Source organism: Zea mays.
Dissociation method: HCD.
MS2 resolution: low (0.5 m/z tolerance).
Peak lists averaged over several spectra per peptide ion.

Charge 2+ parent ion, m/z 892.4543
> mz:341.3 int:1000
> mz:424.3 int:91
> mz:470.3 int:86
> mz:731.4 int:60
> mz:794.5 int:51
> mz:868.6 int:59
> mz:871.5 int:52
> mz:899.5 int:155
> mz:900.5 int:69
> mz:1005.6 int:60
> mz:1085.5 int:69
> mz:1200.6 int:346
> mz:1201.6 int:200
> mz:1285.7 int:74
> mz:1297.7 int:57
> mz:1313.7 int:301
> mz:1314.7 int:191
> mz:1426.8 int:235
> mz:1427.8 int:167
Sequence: QTGSIYEHWDILPPK
Estimated probability: 90%
Also possible: none
Cleavages seen: 4 of 14
Identified fragments:
* 341.3 = y3+
* 868.6 = y7+
* 1005.6 = y8+
* 1297.7 = y10+
* 470.3 = b5-NH3+
* 899.5 = b8-NH3+
* 1085.5 = b9-NH3+
* 1200.6 = b10-NH3+
* 1313.7 = b11-NH3+
* 1426.8 = b12-NH3+
* 900.5 = b8-NH3+ M+1
* 1201.6 = b10-NH3+ M+1
* 1314.7 = b11-NH3+ M+1
* 1427.8 = b12-NH3+ M+1